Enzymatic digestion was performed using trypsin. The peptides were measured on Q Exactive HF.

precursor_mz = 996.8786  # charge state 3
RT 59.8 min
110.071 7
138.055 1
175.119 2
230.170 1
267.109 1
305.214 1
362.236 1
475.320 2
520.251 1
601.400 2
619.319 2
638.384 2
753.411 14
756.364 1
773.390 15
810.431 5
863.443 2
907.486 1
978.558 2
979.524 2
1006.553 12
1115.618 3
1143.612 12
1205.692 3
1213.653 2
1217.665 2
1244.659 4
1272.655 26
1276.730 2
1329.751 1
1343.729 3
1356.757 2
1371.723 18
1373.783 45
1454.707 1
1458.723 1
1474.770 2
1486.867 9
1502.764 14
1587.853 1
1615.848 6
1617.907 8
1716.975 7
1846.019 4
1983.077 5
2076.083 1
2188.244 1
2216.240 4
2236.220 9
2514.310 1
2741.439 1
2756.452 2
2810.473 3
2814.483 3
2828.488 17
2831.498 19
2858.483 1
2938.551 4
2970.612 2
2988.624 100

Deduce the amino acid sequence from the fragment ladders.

Given a precursor m/z of 996.8786 and a charge of 3+, the neutral mass equals 2987.614 Da.

y series, read from the C-terminus, beginning at water plus a proton (19.018):
y1 175.119: +156.101 = R
y ion 619.319: +444.200 = residues not identified by this step
y ion 773.390: +154.071 = tentatively G + P, order unknown
y ion 1205.692: +432.302 = K(+304.21)
y ion 1276.730: +71.038 = A
y ion 1373.783: +97.053 = P
y ion 1486.867: +113.084 = L/I
y ion 1617.907: +131.040 = M
y ion 1716.975: +99.068 = V
y ion 1846.019: +129.044 = E
y ion 1983.077: +137.058 = H
y ion 2236.220: +253.143 = tentatively P + R, order unknown
y ion 2514.310: +278.090 = tentatively D + Y, or F + M, or M + M(+15.99), order unknown
From: last y ion; to: whole peptide (MH+); difference: 474.31 = tentatively A + V, or G + L/I, after taking off the terminal +304.21, order unknown

Start at 1.007 (a proton) and follow the b series from the N-terminus:
b1 362.236: +361.229 = G with the terminal +304.21
b2 475.320: +113.084 = L/I
b3 638.384: +163.064 = Y
b4 753.411: +115.027 = D
b5 810.431: +57.020 = G
b6 907.486: +97.055 = P
b7 1006.553: +99.067 = V
b8 1143.612: +137.059 = H
b9 1272.655: +129.043 = E
b10 1371.723: +99.068 = V
b11 1502.764: +131.041 = M
b12 1615.848: +113.084 = L/I
b ion 2216.240: +600.392 = residues not identified by this step

Reading, N- to C-terminus: [+304.2071]-GLYDGPVHEVMLPAK[+304.2071][154.071][444.200]R (unresolved stretches are given as masses). Each L may be isoleucine.

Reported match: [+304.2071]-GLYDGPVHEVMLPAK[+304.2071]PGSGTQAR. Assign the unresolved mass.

PG accounts for the 154.071 gap (calc. 154.074).
SGTQA accounts for the 444.200 gap (calc. 444.197).
The peptide's calculated mass is 2987.615 Da.

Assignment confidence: confident, 99%
Peak assignments: 110.071 [immonium H], 175.119 [y1], 267.109 [HE internal], 305.214 [intact tag], 362.236 [b1], 475.320 [b2], 601.400 [PAK[+304.2071] internal], 619.319 [y6], 638.384 [b3], 753.411 [b4], 756.364 [y8-17], 773.390 [y8], 810.431 [b5], 907.486 [b6], 978.558 [a7], 1006.553 [b7], 1115.618 [a8], 1143.612 [b8], 1205.692 [y9], 1244.659 [a9], 1272.655 [b9], 1276.730 [y10], 1343.729 [a10], 1356.757 [y11-17], 1371.723 [b10], 1373.783 [y11], 1474.770 [a11], 1486.867 [y12], 1502.764 [b11], 1587.853 [a12], 1615.848 [b12], 1617.907 [y13], 1716.975 [y14], 1846.019 [y15], 1983.077 [y16], 2188.244 [a15], 2216.240 [b15], 2236.220 [y19], 2514.310 [y21], 2988.624 [precursor]